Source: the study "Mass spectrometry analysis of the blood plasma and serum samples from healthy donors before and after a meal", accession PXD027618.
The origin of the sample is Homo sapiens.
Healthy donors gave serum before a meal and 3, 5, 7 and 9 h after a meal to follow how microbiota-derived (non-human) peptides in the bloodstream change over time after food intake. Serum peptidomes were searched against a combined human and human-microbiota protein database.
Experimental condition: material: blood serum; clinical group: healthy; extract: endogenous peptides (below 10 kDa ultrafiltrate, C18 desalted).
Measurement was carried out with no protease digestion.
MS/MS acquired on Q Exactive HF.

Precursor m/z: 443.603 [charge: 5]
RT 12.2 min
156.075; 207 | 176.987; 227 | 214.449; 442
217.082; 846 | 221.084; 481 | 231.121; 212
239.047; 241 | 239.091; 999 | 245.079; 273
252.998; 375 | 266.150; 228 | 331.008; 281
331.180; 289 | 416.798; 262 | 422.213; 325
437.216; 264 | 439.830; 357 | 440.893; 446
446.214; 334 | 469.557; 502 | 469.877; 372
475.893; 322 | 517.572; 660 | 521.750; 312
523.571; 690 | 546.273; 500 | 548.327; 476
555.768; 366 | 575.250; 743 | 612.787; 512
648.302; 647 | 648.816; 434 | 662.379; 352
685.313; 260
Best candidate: KMADEAGSEADHEGTHSTKRG (probable, 90%)
PTMs: none; Matched intensity: 35%; Cleavages seen: 8 of 20; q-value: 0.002; Protein's organism: Homo sapiens; Neutral mass: 2212.979 Da
Peak identities:
156.075; 207 (?) | 176.987; 227 (?) | 214.449; 442 (?)
217.082; 846 (?) | 221.084; 481 (?) | 231.121; 212 (?)
239.047; 241 (?) | 239.091; 999 (?) | 245.079; 273 (?)
252.998; 375 (?) | 266.150; 228 (y5-NH3(2+)) | 331.008; 281 (?)
331.180; 289 (b3) | 416.798; 262 (?) | 422.213; 325 (y8(2+))
437.216; 264 (?) | 439.830; 357 (?) | 440.893; 446 (?)
446.214; 334 (b4) | 469.557; 502 (?) | 469.877; 372 (?)
475.893; 322 (?) | 517.572; 660 (?) | 521.750; 312 (?)
523.571; 690 (y15(3+)) | 546.273; 500 (y10-H2O(2+)) | 548.327; 476 (y5)
555.768; 366 (?) | 575.250; 743 (b5) | 612.787; 512 (y11(2+))
648.302; 647 (y12(2+)) | 648.816; 434 (?) | 662.379; 352 (?)
685.313; 260 (b7-H2O)